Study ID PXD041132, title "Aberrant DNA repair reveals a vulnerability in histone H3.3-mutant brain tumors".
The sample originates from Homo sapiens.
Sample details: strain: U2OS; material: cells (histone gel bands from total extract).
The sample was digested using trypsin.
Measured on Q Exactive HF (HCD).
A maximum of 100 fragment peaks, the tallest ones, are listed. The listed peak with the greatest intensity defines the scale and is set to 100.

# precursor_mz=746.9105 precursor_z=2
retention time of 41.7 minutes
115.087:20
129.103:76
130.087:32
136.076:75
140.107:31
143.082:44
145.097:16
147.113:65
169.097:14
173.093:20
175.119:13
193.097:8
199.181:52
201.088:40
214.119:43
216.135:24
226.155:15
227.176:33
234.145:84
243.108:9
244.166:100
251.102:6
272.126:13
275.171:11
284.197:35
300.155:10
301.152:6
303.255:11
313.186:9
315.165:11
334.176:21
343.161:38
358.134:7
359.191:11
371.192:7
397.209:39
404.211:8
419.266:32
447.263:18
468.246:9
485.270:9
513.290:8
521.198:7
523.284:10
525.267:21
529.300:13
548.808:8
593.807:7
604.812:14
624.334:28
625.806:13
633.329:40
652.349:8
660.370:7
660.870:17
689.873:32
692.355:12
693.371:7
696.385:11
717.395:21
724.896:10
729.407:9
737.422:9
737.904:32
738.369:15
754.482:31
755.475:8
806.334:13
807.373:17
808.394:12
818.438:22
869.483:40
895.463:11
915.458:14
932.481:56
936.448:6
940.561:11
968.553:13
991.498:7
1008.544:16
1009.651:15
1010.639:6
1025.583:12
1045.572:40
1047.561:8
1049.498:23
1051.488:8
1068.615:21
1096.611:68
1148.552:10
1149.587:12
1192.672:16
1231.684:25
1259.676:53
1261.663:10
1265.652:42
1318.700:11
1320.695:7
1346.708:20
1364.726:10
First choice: TAQK[+56.0262]LRDVGAYSK, 0.90
Chemical formula: C65H109N19O21 | Monoisotopic mass: 1491.8045 Da | Intensity explained: 43% | Bonds covered: 11 of 12
Peak labels:
147.11 y1
234.15 y2
397.21 y3
468.25 y4
525.27 y5
624.33 y6
895.46 y8
1008.54 y9
1192.67 y10
660.87 y11²⁺
696.39 y12²⁺
173.09 b2
301.15 b3
485.27 b4
869.48 b7
968.55 b8
1025.58 b9
513.29 b9²⁺
1096.61 b10
548.81 b10²⁺
1259.68 b11
1346.71 b12
129.10 y1-H2O
130.09 y1-NH3
216.14 y2-H2O
652.35 y11-NH3²⁺
145.10 a2
940.56 a8
1068.62 a10
1231.68 a11
737.90 precursor-H2O²⁺
272.13 int. DVG
343.16 int. DVGA
136.08 Y immonium